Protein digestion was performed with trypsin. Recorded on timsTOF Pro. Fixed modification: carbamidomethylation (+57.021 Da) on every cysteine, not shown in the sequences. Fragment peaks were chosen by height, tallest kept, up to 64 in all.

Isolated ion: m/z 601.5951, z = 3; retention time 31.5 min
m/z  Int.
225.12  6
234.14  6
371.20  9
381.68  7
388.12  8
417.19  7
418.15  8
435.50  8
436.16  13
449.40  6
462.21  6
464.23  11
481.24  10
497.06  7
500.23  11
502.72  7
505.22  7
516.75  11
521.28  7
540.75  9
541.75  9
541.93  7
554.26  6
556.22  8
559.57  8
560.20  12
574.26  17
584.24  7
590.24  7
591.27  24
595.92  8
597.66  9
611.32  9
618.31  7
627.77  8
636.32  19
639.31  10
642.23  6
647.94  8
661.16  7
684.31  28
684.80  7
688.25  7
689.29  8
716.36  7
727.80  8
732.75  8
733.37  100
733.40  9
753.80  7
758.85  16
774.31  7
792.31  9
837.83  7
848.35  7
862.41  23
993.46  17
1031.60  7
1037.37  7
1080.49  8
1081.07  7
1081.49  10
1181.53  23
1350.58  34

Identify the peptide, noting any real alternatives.
CQFWTSMEPHQHSK
Probability correct: 99%

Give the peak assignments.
[(234.14, "y2+"), (371.20, "y3+"), (418.15, "b3-H2O+"), (436.16, "b3+"), (462.21, "internal-QFW"), (540.75, "y9++"), (591.27, "y10++"), (595.92, "prec-NH3+++"), (618.31, "y5-H2O+"), (636.32, "y5+"), (684.31, "y11++"), (716.36, "y6-NH3+"), (733.37, "y6+"), (792.31, "b6-H2O+"), (862.41, "y7+"), (993.46, "y8+"), (1080.49, "y9+"), (1081.49, "y9+ 13C"), (1181.53, "y10+"), (1350.58, "y11-NH3+")]

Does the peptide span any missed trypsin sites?
No missed sites.

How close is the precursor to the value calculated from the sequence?
Theory gives m/z 601.5961; the error is then -1.7 ppm.